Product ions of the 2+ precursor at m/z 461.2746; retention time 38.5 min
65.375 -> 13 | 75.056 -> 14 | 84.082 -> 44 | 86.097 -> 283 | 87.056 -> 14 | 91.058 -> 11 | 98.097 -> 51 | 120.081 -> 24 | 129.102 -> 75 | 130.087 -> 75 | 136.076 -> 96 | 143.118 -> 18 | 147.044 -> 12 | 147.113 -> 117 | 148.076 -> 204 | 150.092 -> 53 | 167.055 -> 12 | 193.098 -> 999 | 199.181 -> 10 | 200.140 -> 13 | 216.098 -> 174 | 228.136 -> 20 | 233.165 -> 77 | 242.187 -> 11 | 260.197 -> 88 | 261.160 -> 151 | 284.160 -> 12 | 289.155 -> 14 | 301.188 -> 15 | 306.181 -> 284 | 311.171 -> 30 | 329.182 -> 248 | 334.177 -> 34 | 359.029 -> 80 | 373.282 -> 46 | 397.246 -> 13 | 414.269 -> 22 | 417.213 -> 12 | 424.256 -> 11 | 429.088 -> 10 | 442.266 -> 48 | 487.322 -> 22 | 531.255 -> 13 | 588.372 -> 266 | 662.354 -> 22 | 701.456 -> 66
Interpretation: [Carbamidomethyl]-YITNLLK (prob. 85%)
Precursor mass error: +1.7 ppm | Matched intensity: 79% | Bonds covered: 6 of 6 | Precursor neutral mass: 920.535 Da
Assignments:
84.082 → imm(K-NH3)
86.097 → imm(L/I)
87.056 → imm(N)
129.102 → y1-H2O
130.087 → y1-NH3
136.076 → imm(Y)
147.113 → y1
193.098 → a1
200.140 → int(NL-CO)
216.098 → int(TN)
228.136 → int(NL)
242.187 → y2-H2O
260.197 → y2
306.181 → a2
311.171 → int(ITN-H2O)
329.182 → int(ITN)
334.177 → b2
373.282 → y3
417.213 → b3-H2O
442.266 → int(ITNL)
487.322 → y4
531.255 → b4-H2O
588.372 → y5
662.354 → b5
701.456 → y6

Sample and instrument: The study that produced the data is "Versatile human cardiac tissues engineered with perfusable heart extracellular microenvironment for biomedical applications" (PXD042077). The sample originates from Sus scrofa domesticus. Sample details: material: decellularized heart extracellular matrix hydrogel. The digest was prepared with trypsin. Instrument: Q Exactive HF, HCD.